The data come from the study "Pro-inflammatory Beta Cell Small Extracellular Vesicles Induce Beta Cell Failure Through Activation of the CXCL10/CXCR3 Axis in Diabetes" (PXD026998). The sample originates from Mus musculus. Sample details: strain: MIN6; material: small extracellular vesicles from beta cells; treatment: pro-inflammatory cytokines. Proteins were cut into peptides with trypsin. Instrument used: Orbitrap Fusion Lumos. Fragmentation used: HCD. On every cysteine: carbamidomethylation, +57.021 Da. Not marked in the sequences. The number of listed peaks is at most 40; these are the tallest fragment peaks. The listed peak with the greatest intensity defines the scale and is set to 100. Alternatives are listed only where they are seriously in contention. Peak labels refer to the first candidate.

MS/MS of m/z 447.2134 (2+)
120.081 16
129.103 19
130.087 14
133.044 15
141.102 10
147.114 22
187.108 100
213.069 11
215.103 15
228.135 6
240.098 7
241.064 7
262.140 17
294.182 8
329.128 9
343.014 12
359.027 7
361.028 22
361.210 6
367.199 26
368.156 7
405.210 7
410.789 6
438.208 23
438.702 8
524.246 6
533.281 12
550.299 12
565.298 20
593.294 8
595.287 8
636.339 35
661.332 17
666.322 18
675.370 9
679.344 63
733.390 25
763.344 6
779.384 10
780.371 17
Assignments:
y1+: 147.114
y2+: 262.140
y3+: 361.210
y5+: 565.298
y6+: 636.339
y7+: 733.390
y7++: 367.199
b3+: 329.128
y1-H2O+: 129.103
y1-NH3+: 130.087
a1+: 133.044
p-H2O++: 438.208
p-NH3++: 438.702
imm. F: 120.081
Peptide candidates:
1. CPAGFVDK (99%)
Chemical formula: C39H60N10O12S | Precursor mass error: +1.1 ppm | Explained intensity: 38% | Cleavages seen: 6 of 7 | Source protein: Protein delta homolog 1 (Dlk1, Q09163) | Residues: 198-205 | Organism: Mus musculus | Stretches of unproven order: G4-F5